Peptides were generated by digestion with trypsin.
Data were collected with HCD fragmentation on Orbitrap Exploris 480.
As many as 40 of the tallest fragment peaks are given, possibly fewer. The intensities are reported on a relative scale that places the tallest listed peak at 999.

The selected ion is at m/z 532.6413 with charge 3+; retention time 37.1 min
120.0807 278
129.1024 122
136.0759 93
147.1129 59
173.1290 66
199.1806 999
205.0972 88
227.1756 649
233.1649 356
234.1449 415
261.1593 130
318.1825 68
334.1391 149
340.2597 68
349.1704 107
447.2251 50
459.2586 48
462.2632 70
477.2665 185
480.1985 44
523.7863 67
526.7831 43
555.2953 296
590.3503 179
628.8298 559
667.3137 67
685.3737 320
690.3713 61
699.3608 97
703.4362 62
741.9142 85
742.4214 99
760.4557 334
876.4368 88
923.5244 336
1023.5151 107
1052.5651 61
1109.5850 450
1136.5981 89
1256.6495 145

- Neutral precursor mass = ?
  Multiplying (m/z − 1.00728) by 3 gives a neutral mass of 1594.902 Da.

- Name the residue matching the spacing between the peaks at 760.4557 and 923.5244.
  For a gap of 163.0687, the match is tyrosine (Y), with residue mass 163.0633.

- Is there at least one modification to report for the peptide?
  Negative.

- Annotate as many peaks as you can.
  y1 +K = 147.1129; y2 +S = 234.1449; y3 +D = 349.1704; y4 +K = 477.2665; y5 +I = 590.3503; y6 +I = 703.4362; y7 +G = 760.4557; y8 +Y = 923.5244; y8 2+ = 462.2632; y9 +E = 1052.5651; y9 2+ = 526.7831; y10 +G = 1109.5850; y10 2+ = 555.2953; y11 +F = 1256.6495; y11 2+ = 628.8298; y12 2+ +L = 685.3737; y13 2+ +L = 741.9142; b2 +IL = 227.1756; b3 +L = 340.2597; y1-H2O = 129.1024; y4-H2O = 459.2586; a2 = 199.1806; int(FG) = 205.0972; int(LF-CO) = 233.1649; int(LF) = 261.1593; int(LFG) = 318.1825; int(FGE) = 334.1391; int(LFGE) = 447.2251; immonium F = 120.0807; immonium Y = 136.0759; y13 2+ isotope = 742.4214

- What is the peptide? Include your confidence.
  1. ILLFGEYGIIKDSK, 0.99

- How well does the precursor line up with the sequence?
  Expected m/z 532.6396; deviation +3.1 ppm.

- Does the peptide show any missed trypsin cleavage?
  1 missed: after K11.